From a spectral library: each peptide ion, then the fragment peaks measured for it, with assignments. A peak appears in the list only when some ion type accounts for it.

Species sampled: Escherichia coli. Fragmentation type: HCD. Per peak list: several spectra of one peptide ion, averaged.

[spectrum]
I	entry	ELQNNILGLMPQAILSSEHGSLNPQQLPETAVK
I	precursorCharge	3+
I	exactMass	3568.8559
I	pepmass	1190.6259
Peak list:
- 297.16; 12 <internal-PQA>
- 353.18; 20 <b3-H2O>
- 371.19; 11 <b3>
- 410.24; 12 <internal-PQAI>
- 418.27; 14 <y4>
- 581.27; 28 <b5-H2O>
- 582.25; 32 <b5-NH3>
- 599.28; 23 <b5>
- 644.36; 100 <y6>
- 694.35; 42 <b6-H2O>
- 695.34; 37 <b6-NH3>
- 712.36; 31 <b6>
- 757.45; 23 <y7>
- 808.42; 13 <b7-NH3>
- 865.45; 12 <b8-NH3>
- 1110.61; 57 <y10>
- 1222.65; 89 <y23²⁺>
- 1288.17; 38 <y24²⁺>
- 1344.70; 16 <y25²⁺>
- 1373.22; 64 <y26²⁺>
- 1429.76; 67 <y27²⁺>
- 1481.80; 21 <y14>
- 1600.84; 13 <y15-H2O>
- 1618.85; 16 <y15>
- 1921.97; 16 <y18>
- 2035.04; 12 <y19>
Estimated confidence: firm, 99%

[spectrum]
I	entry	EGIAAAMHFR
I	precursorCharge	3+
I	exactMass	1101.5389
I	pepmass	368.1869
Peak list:
- 120.08; 43 <imm(F)>
- 143.08; 60 <internal-AA>
- 157.13; 17 <internal-IA-CO>
- 158.09; 20 <y1-NH3>
- 169.06; 26 <b2-H2O>
- 175.12; 67 <y1>
- 185.13; 18 <internal-IA>
- 214.12; 20 <internal-AAA>
- 230.13; 63 <y3²⁺>
- 269.11; 15 <internal-MH>
- 282.14; 19 <b3-H2O>
- 295.65; 34 <y4²⁺>
- 305.16; 13 <y2-NH3>
- 322.19; 54 <y2>
- 331.17; 34 <y5²⁺>
- 340.14; 11 <internal-AMH>
- 402.20; 15 <y7²⁺>
- 459.25; 100 <y3>
- 590.29; 75 <y4>
- 661.32; 84 <y5>
- 732.37; 28 <y6>
- 803.40; 13 <y7>
Estimated confidence: firm, 99%

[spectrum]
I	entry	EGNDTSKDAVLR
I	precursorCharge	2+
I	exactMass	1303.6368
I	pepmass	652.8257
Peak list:
- 102.06; 12 <a1>
- 169.06; 18 <b2-H2O>
- 175.12; 53 <y1>
- 187.07; 13 <b2>
- 283.11; 39 <b3-H2O>
- 288.20; 19 <y2>
- 387.27; 17 <y3>
- 398.13; 20 <b4-H2O>
- 445.27; 21 <y8²⁺>
- 458.31; 63 <y4>
- 502.76; 16 <y9²⁺>
- 559.79; 23 <y10²⁺>
- 573.34; 90 <y5>
- 588.30; 37 <y11²⁺>
- 643.83; 100 <p-H2O²⁺>
- 644.32; 73 <p-NH3²⁺>
- 701.43; 38 <y6>
- 788.47; 87 <y7>
- 829.33; 13 <b8-H2O>
- 889.49; 53 <y8>
- 1004.53; 30 <y9>
Estimated confidence: firm, 99%